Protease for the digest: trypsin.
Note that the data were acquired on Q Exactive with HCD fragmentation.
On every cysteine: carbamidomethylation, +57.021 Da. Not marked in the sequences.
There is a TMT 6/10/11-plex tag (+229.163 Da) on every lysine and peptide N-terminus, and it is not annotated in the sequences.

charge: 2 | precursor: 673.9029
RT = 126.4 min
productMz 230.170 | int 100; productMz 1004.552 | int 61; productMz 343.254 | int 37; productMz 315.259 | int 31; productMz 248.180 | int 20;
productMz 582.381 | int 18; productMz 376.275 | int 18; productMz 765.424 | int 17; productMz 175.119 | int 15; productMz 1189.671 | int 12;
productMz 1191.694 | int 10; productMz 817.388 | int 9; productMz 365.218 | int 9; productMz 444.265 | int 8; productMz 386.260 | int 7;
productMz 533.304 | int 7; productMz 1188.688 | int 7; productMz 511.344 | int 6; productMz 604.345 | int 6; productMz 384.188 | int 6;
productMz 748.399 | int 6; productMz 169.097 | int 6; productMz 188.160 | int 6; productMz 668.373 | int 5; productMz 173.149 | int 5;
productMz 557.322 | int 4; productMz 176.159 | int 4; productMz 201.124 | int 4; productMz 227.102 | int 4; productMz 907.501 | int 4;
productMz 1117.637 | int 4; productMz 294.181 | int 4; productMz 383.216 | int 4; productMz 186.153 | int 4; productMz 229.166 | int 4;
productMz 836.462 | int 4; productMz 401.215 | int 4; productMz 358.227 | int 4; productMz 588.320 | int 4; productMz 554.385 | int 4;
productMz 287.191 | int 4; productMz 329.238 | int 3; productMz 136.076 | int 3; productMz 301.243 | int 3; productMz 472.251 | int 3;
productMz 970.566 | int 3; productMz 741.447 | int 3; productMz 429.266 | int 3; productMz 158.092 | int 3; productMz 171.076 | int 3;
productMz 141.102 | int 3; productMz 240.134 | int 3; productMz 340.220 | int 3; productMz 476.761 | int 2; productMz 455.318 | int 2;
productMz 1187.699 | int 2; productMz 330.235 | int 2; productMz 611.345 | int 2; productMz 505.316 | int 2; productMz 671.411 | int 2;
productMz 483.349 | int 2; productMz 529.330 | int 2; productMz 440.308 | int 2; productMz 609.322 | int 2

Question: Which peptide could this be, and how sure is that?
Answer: LPAAPPVAPER
Conf.: confident

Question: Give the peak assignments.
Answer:
175.119  y1 +R
401.215  y3 +PE
472.251  y4 +A
668.373  y6 +PV
765.424  y7 +P
383.216  y7 2+
836.462  y8 +A
907.501  y9 +A
1004.552  y10 +P
343.254  b1 +L
440.308  b2 +P
511.344  b3 +A
582.381  b4 +A
158.092  y1-NH3
384.188  y3-NH3
748.399  y7-NH3
315.259  a1
483.349  a3
554.385  a4
141.102  int(PA-CO)
169.097  int(PA)
227.102  int(PE)
240.134  int(PAA)
294.181  int(PPV)
365.218  int(APPV)
533.304  int(PAAPPV)
230.170  tag ion

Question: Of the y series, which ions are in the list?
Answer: y1, y3, y4, y6, y7, y8, y9 and y10.

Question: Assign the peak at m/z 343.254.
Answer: m/z 343.254 is due to b1, that is, the first residue (L), charge 1+.

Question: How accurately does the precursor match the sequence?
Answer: The m/z should be 673.9033 in theory, so the error is -0.6 ppm.

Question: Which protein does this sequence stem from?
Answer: Reticulon-4 (RTN4, Q9NQC3), residues 94 to 104.